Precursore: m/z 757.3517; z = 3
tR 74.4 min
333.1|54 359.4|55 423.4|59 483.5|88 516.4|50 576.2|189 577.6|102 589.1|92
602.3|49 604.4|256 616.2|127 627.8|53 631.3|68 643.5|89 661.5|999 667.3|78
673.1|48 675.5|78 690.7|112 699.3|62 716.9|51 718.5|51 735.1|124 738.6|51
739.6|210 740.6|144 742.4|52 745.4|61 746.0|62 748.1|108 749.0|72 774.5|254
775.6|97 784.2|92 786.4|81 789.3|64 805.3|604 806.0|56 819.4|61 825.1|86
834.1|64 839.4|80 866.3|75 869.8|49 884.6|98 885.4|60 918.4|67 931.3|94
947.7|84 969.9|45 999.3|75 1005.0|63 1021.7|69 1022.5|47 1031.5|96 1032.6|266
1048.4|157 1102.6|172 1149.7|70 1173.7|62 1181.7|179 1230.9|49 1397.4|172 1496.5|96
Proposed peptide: VEVTM(ox)PEEYMGDVIGDINSR
Assignment confidence: 95%
PTMs: oxidation on M5 | Elemental formula: C95H152N24O36S2 | Explained intensity: 50% | Bonds covered: 13 of 19 | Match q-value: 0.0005 | Observed mass: 2269.033 Da | Order taken from the database: V1-E2, V3-M5, M10-D12, D16-I17
Fragment ions: 661.5 is y6; 774.5 is y7; 589.1 is y11^2; 735.1 is y13^2; 1021.7 is y18^2; 576.2 is b5; 673.1 is b6; 931.3 is b8; 1397.4 is b12; 699.3 is b12^2; 1496.5 is b13; 805.3 is b14^2; 834.1 is b15^2; 947.7 is b17^2; 1005.0 is b18^2; 1048.4 is b19^2; 784.2 is b7-18; 825.1 is b15-18^2; 604.4 is y5 or b10-18^2; 775.6 is y7+i

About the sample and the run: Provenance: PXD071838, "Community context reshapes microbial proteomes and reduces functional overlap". Seven gut bacterial species were grown in YCFA medium with wheat straw fiber or fructose as single cultures, pairwise cultures and four-member consortia to test how community partners reshape each species' proteome. Cell pellets and culture supernatants were profiled by GeLC-MS/MS or fractionated shotgun proteomics. Protein cleavage by trypsin. These are CID spectra. Fragment m/z values are accurate only to about 0.5.